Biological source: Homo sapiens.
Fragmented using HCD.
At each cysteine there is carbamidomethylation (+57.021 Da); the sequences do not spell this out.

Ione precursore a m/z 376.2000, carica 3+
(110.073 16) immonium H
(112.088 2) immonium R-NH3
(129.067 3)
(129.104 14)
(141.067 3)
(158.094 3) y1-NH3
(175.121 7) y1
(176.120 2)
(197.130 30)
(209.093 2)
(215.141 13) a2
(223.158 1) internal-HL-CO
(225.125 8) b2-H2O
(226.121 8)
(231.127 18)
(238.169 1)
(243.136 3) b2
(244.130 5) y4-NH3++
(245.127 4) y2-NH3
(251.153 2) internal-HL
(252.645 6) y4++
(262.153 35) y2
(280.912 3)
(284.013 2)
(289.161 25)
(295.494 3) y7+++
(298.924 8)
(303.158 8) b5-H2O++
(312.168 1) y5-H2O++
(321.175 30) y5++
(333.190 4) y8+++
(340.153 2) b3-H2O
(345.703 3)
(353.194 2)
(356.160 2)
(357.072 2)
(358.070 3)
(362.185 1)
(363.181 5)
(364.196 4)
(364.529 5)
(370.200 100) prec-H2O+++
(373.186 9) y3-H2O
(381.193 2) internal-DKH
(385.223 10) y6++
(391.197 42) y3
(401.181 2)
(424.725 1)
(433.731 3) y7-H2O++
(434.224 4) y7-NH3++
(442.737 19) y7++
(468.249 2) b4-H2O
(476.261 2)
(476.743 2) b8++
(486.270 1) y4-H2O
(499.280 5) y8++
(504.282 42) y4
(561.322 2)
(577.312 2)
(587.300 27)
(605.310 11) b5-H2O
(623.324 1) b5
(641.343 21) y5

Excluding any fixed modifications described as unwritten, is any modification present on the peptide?
Negative.

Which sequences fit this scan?
ELDKHLESR
Estimated confidence: 90%